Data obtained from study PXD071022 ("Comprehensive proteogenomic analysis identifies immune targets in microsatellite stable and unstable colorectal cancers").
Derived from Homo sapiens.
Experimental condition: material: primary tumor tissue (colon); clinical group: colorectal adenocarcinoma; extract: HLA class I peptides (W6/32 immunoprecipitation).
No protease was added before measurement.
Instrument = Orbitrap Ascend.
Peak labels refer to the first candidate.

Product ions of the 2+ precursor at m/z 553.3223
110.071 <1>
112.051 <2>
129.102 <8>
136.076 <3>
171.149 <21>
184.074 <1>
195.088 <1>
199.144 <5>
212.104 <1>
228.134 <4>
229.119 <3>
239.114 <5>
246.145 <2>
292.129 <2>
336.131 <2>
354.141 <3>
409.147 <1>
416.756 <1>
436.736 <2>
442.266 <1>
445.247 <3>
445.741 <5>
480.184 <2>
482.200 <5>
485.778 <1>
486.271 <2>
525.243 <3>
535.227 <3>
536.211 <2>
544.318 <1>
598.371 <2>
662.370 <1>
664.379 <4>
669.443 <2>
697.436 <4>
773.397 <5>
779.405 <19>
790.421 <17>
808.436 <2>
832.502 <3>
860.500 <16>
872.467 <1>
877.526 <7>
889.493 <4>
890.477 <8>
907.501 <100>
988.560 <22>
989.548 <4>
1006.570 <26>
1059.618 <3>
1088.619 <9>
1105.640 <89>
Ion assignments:
* 246.15 = y(2)
* 664.38 = y(5)
* 779.41 = y(6)
* 907.50 = y(7)
* 1006.57 = y(8)
* 199.14 = b(2)
* 442.27 = b(4)
* 598.37 = b(5)
* 697.44 = b(6)
* 860.50 = b(7)
* 988.56 = b(8)
* 228.13 = y(2)-H2O
* 229.12 = y(2)-NH3
* 889.49 = y(7)-H2O
* 890.48 = y(7)-NH3
* 445.25 = y(7)-H2O^2
* 445.74 = y(7)-NH3^2
* 989.55 = y(8)-NH3
* 485.78 = b(8)-H2O^2
* 486.27 = b(8)-NH3^2
* 171.15 = a(2)
* 669.44 = a(6)
* 832.50 = a(7)
* 544.32 = precursor-H2O^2
* 1105.64 = precursor
* 292.13 = int YQ
* 136.08 = immonium Y
Matches:
- VVKDRVYQV 0.99
Formula: C50H84N14O14
Calculated monoisotopic mass: 1104.6291 Da
Mass error: +0.8 ppm
Cleavages seen: 8 of 8
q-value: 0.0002
From protein: Transport and Golgi organization protein 1 homolog (MIA3, Q5JRA6)
Location: 1203-1211
Species: Homo sapiens
Precursor neutral mass: 1104.630 Da
Residues whose order the peaks leave open: none